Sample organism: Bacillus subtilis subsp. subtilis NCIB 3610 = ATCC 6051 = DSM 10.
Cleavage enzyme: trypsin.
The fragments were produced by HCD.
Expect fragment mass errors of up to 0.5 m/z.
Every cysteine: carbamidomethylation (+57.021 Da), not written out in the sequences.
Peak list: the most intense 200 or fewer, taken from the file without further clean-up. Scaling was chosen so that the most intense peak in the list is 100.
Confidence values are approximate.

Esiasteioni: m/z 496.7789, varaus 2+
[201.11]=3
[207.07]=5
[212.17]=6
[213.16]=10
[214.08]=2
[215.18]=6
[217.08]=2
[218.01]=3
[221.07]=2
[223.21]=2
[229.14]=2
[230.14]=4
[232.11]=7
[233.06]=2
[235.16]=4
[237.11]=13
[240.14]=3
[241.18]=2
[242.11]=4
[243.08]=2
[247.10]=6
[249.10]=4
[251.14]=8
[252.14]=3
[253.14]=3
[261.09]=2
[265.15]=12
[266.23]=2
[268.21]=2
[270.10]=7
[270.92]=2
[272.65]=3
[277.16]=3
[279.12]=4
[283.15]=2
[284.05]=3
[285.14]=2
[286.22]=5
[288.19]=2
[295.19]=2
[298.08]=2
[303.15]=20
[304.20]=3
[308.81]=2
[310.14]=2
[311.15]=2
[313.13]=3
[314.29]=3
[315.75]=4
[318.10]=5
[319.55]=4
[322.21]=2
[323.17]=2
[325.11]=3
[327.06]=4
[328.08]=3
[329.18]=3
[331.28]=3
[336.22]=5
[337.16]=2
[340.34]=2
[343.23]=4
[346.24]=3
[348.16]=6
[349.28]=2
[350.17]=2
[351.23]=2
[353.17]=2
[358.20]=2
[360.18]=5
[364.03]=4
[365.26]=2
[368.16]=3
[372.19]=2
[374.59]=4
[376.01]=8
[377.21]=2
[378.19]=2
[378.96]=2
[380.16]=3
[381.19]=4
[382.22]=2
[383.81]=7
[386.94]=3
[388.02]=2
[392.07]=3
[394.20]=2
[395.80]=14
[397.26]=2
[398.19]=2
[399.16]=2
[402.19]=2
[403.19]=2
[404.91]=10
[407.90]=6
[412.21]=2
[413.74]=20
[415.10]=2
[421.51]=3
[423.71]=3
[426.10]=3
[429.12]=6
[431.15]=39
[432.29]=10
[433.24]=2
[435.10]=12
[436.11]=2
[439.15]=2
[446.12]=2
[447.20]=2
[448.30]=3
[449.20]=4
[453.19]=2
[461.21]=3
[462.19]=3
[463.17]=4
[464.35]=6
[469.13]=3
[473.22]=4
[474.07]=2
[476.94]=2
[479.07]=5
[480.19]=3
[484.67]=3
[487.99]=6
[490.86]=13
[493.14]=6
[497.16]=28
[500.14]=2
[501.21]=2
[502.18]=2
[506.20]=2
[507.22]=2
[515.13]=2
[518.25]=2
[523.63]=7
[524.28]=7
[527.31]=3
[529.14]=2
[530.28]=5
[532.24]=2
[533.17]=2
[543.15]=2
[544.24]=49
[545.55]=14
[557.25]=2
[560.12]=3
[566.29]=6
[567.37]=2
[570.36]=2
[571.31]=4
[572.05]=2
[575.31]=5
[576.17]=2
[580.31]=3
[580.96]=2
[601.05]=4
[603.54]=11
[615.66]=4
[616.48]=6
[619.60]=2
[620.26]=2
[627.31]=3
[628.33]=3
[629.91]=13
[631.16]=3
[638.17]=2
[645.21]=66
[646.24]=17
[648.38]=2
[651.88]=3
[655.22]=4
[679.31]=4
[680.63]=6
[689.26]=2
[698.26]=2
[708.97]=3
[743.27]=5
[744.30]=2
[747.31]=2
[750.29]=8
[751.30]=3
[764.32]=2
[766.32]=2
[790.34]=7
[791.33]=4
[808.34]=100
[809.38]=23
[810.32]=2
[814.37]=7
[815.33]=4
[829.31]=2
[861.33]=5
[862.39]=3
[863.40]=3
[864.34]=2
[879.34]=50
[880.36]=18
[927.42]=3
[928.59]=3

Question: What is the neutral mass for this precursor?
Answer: It comes to 991.543 Da, via (m/z − 1.00728) × 2.

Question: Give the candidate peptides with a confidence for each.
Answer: IAYTLQAGR
Posterior probability: 99%

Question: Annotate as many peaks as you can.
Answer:
| m/z | ion |
|---|---|
| 232.11 | y2 |
| 303.15 | y3 |
| 348.16 | b3 |
| 395.80 | y7-H2O^2+ |
| 404.91 | y7^2+ |
| 431.15 | y4 |
| 432.29 | y4 isotope |
| 449.20 | b4 |
| 544.24 | y5 |
| 627.31 | y6-H2O |
| 645.21 | y6 |
| 646.24 | y6 isotope |
| 808.34 | y7 |
| 809.38 | y7 isotope |
| 879.34 | y8 |
| 880.36 | y8 isotope |

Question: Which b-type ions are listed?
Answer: b3 and b4.

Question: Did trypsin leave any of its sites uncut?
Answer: Count: 0.